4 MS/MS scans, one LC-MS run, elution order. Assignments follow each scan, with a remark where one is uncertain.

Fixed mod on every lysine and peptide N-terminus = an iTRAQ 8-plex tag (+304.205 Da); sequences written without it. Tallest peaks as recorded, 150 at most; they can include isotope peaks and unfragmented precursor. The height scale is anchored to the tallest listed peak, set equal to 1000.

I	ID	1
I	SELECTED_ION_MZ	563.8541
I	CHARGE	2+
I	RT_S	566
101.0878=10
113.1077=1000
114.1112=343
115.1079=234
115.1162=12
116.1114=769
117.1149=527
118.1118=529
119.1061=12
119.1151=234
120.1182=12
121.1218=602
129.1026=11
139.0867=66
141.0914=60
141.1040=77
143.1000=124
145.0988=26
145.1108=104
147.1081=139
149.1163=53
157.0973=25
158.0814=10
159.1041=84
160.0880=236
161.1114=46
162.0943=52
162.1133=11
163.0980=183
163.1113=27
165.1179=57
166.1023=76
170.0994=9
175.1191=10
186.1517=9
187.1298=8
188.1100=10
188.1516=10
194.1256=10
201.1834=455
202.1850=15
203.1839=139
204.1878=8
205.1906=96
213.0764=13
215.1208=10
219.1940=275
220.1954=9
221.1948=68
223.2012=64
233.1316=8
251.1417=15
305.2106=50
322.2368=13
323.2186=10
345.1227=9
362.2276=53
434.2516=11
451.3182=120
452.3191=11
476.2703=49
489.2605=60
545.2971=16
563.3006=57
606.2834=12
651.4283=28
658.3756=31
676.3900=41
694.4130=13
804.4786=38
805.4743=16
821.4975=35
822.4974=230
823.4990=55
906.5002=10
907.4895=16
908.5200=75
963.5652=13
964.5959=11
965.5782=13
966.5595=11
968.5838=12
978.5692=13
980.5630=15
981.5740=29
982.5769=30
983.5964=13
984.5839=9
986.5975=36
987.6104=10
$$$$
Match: not identified
Neutral mass: 1125.694 Da

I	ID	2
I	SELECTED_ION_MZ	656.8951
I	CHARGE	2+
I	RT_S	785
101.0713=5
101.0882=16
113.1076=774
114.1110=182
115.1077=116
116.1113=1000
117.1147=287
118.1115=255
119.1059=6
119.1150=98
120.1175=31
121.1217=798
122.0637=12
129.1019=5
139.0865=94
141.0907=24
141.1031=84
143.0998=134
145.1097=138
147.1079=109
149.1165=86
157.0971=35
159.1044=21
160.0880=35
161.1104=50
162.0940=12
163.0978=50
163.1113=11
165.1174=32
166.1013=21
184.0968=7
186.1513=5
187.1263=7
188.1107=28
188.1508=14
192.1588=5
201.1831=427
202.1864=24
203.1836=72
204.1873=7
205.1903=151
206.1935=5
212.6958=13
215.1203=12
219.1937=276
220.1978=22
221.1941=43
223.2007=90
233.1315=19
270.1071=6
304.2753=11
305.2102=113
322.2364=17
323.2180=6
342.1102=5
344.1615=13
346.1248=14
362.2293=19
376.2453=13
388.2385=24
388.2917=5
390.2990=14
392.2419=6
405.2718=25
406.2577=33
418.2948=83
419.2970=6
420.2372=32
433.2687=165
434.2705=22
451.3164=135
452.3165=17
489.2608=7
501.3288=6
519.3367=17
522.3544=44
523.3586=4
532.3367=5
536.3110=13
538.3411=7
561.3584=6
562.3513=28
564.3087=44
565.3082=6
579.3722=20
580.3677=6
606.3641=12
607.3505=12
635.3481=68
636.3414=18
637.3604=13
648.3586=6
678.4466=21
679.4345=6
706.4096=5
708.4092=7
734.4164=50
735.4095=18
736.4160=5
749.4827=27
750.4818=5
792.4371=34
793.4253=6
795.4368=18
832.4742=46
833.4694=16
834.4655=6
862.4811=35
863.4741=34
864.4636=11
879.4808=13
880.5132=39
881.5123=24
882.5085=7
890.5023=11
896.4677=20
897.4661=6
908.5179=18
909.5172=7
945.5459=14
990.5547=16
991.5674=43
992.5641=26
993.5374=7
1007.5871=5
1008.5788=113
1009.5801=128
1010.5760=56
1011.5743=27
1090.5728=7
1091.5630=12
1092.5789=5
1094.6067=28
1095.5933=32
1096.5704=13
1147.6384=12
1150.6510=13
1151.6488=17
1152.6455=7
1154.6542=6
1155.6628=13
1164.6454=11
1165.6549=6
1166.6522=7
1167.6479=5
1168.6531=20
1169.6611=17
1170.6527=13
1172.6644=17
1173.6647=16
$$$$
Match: none found
Neutral mass: 1311.776 Da

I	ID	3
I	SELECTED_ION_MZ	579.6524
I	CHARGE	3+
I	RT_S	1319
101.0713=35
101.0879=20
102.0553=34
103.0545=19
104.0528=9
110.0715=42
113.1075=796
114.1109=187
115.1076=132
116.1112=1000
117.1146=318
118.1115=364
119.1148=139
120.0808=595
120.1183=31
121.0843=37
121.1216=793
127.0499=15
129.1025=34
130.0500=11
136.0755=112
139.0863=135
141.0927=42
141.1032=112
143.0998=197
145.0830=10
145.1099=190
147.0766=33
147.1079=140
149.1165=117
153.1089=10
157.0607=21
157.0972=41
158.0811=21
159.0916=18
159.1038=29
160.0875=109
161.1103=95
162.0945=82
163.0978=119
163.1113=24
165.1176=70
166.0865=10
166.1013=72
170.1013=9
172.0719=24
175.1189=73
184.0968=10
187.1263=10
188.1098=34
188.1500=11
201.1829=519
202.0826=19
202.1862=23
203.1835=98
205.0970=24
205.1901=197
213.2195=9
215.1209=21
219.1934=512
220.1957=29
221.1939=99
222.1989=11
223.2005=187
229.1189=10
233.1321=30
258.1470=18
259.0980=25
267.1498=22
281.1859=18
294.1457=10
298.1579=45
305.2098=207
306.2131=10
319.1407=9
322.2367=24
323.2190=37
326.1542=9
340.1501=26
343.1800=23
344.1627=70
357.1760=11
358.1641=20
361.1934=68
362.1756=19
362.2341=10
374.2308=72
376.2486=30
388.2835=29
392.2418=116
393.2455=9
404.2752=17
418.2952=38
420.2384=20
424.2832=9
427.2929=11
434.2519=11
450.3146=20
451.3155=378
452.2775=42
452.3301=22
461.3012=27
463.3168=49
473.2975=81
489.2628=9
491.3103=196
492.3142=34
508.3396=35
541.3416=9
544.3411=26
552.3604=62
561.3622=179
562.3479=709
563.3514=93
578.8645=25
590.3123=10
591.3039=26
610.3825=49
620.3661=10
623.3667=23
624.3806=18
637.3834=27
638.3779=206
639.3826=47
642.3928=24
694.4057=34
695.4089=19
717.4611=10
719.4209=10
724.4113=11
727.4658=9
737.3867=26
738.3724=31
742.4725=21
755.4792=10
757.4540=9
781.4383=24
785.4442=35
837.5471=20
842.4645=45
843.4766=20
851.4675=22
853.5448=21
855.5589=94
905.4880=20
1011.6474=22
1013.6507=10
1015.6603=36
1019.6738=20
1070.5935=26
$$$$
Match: no reliable match
Neutral mass: 1735.935 Da

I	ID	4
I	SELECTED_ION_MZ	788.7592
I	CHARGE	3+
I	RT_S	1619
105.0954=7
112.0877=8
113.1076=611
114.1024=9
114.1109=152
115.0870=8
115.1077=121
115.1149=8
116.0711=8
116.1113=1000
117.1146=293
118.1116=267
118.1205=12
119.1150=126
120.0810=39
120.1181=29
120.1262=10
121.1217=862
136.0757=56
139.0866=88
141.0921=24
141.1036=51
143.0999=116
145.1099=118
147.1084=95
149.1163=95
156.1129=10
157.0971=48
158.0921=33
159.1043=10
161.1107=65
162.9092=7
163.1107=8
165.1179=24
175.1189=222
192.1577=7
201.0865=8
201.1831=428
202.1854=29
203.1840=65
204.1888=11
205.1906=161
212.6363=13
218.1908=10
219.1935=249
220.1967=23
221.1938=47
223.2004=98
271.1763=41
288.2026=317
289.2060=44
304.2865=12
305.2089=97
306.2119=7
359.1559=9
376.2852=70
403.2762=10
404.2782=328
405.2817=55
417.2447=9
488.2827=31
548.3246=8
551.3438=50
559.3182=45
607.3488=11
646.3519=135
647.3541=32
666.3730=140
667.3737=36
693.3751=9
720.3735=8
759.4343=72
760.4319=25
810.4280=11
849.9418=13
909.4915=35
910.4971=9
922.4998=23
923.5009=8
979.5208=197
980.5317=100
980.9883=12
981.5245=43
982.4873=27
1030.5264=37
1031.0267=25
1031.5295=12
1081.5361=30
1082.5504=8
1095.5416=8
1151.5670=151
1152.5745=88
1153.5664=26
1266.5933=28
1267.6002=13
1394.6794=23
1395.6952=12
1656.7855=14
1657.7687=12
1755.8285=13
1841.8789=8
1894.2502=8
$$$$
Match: unidentified
Neutral mass: 2363.256 Da
Some peaks fit a peptide that may have been co-isolated: VFDKDGNGYISAAELR [z=3] - 175.1189 is y1 | 288.2026 is y2 | 417.2447 is y3 | 488.2827 is y4 | 559.3182 is y5 | 646.3519 is y6 | 666.3730 is b3 | 759.4343 is y7 | 922.4998 is y8 | 979.5208 is y9

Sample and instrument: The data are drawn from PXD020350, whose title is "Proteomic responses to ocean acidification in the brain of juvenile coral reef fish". Sampled organism(s): Acanthochromis polyacanthus. Sample conditions: material: whole brain; time: juvenile, 5 weeks old; extract: protein, tryptic peptides, SCX fractionated; mixed channels: control and elevated CO2 (short-term, long-term, inter-generational) for sensitive and tolerant parental phenotypes. For digestion, trypsin was used. Data were collected on Q Exactive HF.